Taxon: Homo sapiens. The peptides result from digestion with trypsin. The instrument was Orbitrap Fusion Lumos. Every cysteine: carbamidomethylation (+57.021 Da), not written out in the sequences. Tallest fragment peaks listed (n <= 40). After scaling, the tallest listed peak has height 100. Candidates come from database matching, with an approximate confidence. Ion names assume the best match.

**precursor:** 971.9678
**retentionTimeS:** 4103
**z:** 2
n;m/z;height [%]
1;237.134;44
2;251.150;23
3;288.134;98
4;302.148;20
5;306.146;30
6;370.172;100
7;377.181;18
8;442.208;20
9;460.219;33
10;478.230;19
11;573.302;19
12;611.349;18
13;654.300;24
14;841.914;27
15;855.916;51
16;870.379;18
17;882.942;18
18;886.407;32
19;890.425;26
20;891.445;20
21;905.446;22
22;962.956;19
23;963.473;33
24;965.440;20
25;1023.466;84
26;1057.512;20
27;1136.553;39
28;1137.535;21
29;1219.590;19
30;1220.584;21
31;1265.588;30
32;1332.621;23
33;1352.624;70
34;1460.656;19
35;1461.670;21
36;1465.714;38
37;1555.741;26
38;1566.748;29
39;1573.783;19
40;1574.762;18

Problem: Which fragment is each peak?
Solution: 237.134 (internal-HV), 251.150 (internal-LH), 288.134 (b3-H2O), 306.146 (b3), 370.172 (y3), 377.181 (b4), 460.219 (b5-H2O), 478.230 (b5), 573.302 (b6-H2O), 611.349 (y5), 855.916 (b15++), 886.407 (y7), 905.446 (b16++), 962.956 (prec-H2O++), 963.473 (prec-NH3++), 1023.466 (y8), 1057.512 (b10), 1136.553 (y9), 1265.588 (y10), 1352.624 (y11), 1460.656 (b13), 1461.670 (b13 M+1), 1465.714 (y12), 1555.741 (b14-H2O), 1566.748 (y13), 1573.783 (b14)

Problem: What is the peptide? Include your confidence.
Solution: GTFATLSELHCDKLHVD 99%

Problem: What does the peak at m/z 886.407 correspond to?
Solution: m/z 886.407 is labelled y7, which refers to the last 7 residues (CDKLHVD), charge 1+.

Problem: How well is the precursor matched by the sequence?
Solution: Error -2.3 ppm vs. calculated m/z 971.9700.